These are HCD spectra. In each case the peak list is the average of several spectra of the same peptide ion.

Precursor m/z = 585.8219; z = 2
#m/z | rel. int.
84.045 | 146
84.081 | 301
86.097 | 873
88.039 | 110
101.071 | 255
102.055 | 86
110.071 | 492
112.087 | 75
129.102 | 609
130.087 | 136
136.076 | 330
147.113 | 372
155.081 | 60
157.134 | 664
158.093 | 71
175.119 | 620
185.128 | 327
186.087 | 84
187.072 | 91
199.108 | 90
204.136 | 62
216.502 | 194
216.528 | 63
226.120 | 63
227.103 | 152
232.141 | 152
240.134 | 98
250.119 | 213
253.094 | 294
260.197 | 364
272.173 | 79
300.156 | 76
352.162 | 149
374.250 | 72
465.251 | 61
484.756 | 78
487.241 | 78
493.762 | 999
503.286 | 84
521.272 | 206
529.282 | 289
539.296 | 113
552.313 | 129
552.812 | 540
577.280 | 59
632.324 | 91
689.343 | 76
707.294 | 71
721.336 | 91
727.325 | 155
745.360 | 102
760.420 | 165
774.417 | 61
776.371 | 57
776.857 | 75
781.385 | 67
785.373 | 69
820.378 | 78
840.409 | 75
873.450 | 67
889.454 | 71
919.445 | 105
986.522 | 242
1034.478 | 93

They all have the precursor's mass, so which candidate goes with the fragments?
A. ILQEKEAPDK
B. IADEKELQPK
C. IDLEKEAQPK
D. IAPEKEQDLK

D
b and y ions matched: 2 for A, 6 for B, 2 for C and 9 for D.

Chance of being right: 0.99
Fragment assignments:
m/z 84.045: immonium E-H2O
m/z 84.081: immonium K-NH3
m/z 86.097: immonium L/I
m/z 88.039: immonium D
m/z 101.071: immonium Q
m/z 102.055: immonium E
m/z 129.102: y1-H2O+
m/z 130.087: y1-NH3+
m/z 147.113: y1+
m/z 157.134: a2+
m/z 185.128: b2+
m/z 260.197: y2+
m/z 484.756: y8-H2O++
m/z 493.762: y8++
m/z 503.286: y4+
m/z 529.282: y9++
m/z 632.324: y5+
m/z 727.325: internal PEKEQD
m/z 760.420: y6+
m/z 986.522: y8+